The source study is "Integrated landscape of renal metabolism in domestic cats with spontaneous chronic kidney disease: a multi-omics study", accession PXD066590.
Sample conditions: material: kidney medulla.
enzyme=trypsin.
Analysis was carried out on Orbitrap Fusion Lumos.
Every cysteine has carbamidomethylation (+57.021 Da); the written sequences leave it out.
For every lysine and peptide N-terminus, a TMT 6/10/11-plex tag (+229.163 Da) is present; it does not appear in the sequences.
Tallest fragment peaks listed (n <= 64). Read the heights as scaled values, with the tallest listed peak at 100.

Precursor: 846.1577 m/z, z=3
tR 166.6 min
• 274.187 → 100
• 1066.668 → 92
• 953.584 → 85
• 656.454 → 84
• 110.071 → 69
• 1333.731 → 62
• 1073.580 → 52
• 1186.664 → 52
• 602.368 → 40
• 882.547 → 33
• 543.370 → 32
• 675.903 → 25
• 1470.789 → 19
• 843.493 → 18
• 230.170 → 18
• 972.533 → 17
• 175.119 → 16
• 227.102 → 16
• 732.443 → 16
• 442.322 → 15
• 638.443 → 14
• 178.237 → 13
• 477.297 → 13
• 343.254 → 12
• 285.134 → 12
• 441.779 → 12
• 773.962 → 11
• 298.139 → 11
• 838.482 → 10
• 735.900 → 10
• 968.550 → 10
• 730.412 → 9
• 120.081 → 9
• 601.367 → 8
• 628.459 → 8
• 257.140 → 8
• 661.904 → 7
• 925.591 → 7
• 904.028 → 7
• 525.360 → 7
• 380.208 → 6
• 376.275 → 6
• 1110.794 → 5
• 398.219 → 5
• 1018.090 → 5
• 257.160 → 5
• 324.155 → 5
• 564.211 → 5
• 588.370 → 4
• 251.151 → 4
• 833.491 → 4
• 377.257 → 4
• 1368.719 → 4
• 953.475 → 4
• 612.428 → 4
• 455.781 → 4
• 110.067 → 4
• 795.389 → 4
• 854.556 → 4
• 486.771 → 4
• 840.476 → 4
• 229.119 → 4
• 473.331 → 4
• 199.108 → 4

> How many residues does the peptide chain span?
Residue count: 20.

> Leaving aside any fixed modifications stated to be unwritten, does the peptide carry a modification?
No modifications to list.

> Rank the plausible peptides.
LVTLPEAIHFLTEIEVLDVR
Certainty: almost certain

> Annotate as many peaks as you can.
175.119 [y1] | 274.187 [y2] | 601.367 [y5] | 730.412 [y6] | 843.493 [y7] | 972.533 [y8] | 486.771 [y8^2] | 1073.580 [y9] | 1186.664 [y10] | 1333.731 [y11] | 1470.789 [y12] | 735.900 [y12^2] | 343.254 [b1] | 442.322 [b2] | 543.370 [b3] | 656.454 [b4] | 882.547 [b6] | 953.584 [b7] | 1066.668 [b8] | 602.368 [b9^2] | 675.903 [b10^2] | 732.443 [b11^2] | 904.028 [b14^2] | 968.550 [b15^2] | 1018.090 [b16^2] | 257.160 [y2-17] | 525.360 [b3-18] | 638.443 [b4-18] | 773.962 [b12-18^2] | 838.482 [b13-18^2] | 628.459 [a4] | 854.556 [a6] | 925.591 [a7] | 840.476 [prec-17^3] | 199.108 [internal-PE-28] | 227.102 [internal-PE] | 229.119 [internal-EV] | 251.151 [internal-IH] | 257.140 [internal-HF-28] | 285.134 [internal-HF] | 298.139 [internal-PEA] | 398.219 [internal-IHF] | 110.071 [imm H] | 120.081 [imm F] | 230.170 [cleaved tag]

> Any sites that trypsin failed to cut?
Zero missed sites.

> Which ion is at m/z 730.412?
m/z 730.412 is y6: the last 6 residues (EVLDVR), charge 1+.

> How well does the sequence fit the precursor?
With a calculated m/z of 846.1578, the error comes to -0.1 ppm.